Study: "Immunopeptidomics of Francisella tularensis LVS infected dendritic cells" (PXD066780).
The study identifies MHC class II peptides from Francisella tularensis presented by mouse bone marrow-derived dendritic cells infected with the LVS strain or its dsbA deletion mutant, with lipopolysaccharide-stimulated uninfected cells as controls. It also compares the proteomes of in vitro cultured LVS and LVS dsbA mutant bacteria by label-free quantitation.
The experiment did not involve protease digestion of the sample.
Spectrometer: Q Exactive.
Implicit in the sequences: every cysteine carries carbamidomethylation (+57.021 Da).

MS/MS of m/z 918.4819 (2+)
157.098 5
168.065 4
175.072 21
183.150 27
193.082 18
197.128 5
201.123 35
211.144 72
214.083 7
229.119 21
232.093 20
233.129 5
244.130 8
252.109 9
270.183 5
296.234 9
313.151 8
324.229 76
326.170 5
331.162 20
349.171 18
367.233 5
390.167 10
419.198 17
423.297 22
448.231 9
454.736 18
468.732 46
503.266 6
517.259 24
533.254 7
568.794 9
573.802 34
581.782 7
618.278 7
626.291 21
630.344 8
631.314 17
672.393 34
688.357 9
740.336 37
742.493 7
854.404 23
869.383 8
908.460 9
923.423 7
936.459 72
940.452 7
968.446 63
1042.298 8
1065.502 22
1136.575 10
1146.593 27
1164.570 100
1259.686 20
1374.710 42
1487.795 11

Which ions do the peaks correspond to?
193.082 (y2 +SS); 349.171 (y4 +VG); 672.393 (y7 +PLI); 229.119 (b2 +VE); 326.170 (b3 +P); 618.278 (b5 +YE); 854.404 (b7 +VH); 968.446 (b8 +N); 1065.502 (b9 +P); 533.254 (b9²⁺); 1164.570 (b10 +V); 631.314 (b11²⁺ +P); 1374.710 (b12 +L); 1487.795 (b13 +I); 175.072 (y2-H2O); 232.093 (y3-H2O); 331.162 (y4-H2O); 201.123 (a2); 940.452 (a8); 1136.575 (a10); 157.098 (int VG); 183.150 (int PL-CO); 197.128 (int PV); 211.144 (int PL); 244.130 (int VGS); 252.109 (int HN); 270.183 (int IVG); 324.229 (int PLI); 390.167 (int EPY); 423.297 (int VPLI); 448.231 (int VHNP); 626.291 (int PYEVH); 740.336 (int PYEVHN)

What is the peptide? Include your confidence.
VEPYEVHNPVPLIVGSS
Est. probability: 99%

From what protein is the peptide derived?
Integrin alpha-M (Itgam, P05555, Mus musculus), residues 1098 to 1114; number of other genes with the same peptide: 6.

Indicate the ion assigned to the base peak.
m/z 1164.570 is due to b10, that is, the first 10 residues (VEPYEVHNPV), charge 1+.

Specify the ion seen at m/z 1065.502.
It is b9 at m/z 1065.502: the first 9 residues (VEPYEVHNP), charge 1+.